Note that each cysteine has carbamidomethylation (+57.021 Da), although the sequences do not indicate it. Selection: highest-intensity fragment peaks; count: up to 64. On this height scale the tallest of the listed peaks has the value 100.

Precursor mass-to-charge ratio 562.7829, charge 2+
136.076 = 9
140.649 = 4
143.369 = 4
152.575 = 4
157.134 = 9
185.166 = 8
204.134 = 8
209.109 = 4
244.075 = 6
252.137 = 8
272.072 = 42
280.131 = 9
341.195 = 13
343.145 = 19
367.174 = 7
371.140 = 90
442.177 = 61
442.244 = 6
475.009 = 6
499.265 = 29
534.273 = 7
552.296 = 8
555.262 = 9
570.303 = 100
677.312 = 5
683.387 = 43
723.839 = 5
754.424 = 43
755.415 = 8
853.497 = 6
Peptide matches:
1) [-17.0265]-QCVAIAGTHGK: near certain
Modified residues: cyclisation to pyroglutamate on the N-terminus
Molecular formula: C47H77N15O15S
Calculated monoisotopic mass: 1123.5444 Da
Precursor error: +6.1 ppm
Backbone bonds with an ion: 8 of 10
Residues whose order the peaks leave open: Q1-C2, G10-K11
Interpreted peaks:
136.076 = 9 ?
140.649 = 4 ?
143.369 = 4 ?
152.575 = 4 ?
157.134 = 9 ?
185.166 = 8 ?
204.134 = 8 y2
209.109 = 4 ?
244.075 = 6 a2
252.137 = 8 ?
272.072 = 42 b2
280.131 = 9 ?
341.195 = 13 y3
343.145 = 19 a3
367.174 = 7 int(AGTH)
371.140 = 90 b3
442.177 = 61 b4
442.244 = 6 y4
475.009 = 6 ?
499.265 = 29 y5
534.273 = 7 ?
552.296 = 8 y6-18
555.262 = 9 b5
570.303 = 100 y6
677.312 = 5 ?
683.387 = 43 y7
723.839 = 5 ?
754.424 = 43 y8
755.415 = 8 ?
853.497 = 6 y9

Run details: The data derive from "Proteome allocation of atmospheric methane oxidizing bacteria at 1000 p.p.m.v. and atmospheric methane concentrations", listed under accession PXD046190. The study covers Methylocystis rosea SV97 and Methylocapsa palsarum. The sample: strain: MG08; material: cells from filter culture. Digestion: trypsin. The measurements used Orbitrap Exploris 480 as the mass spectrometer and HCD for fragmentation.